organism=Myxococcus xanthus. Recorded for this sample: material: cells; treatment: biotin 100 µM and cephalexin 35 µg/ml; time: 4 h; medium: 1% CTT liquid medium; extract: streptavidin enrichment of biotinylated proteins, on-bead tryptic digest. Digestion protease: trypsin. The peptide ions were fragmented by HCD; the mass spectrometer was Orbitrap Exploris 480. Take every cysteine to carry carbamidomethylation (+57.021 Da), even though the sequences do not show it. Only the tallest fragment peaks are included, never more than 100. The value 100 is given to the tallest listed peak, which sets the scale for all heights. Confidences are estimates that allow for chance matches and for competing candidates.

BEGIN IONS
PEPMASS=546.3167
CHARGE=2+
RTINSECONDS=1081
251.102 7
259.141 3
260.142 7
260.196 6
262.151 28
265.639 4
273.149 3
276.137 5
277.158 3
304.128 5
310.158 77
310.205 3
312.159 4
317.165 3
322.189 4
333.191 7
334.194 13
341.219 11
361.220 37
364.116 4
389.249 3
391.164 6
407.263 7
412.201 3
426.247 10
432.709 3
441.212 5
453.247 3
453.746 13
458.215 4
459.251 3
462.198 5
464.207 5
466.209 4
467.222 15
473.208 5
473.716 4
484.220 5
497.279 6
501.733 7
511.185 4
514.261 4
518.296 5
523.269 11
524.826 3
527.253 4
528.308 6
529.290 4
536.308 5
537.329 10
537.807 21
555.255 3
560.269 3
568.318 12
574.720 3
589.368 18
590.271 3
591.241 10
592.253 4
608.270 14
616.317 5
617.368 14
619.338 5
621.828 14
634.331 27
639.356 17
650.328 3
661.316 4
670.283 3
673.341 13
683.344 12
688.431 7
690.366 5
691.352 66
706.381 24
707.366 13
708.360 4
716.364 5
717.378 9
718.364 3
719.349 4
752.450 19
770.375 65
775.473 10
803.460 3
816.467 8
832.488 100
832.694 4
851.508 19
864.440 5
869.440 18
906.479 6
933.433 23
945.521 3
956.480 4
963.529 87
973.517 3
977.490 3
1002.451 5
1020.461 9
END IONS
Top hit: KMGSVSLLTR (very strong)
Modified residues: none
Molecular formula: C46H86N14O14S
Bonds covered: 8 of 9
Precursor neutral mass: 1090.619 Da
Order taken from the database: S6-L7
Ions assigned:
259.141  y2-NH3
260.142  b2
317.165  b3
389.249  y3
459.251  b9^2
537.807  p-NH3^2
589.368  y5
688.431  y6
775.473  y7
816.467  b8
832.488  y8
945.521  y9-H2O
963.529  y9
Further peaks fit a co-eluting peptide: ASYSM(ox)EFLK (2+, m/z 546.26): y2 260.196, y3 407.263, y4 536.308, y5 683.344, y6 770.375, y7 933.433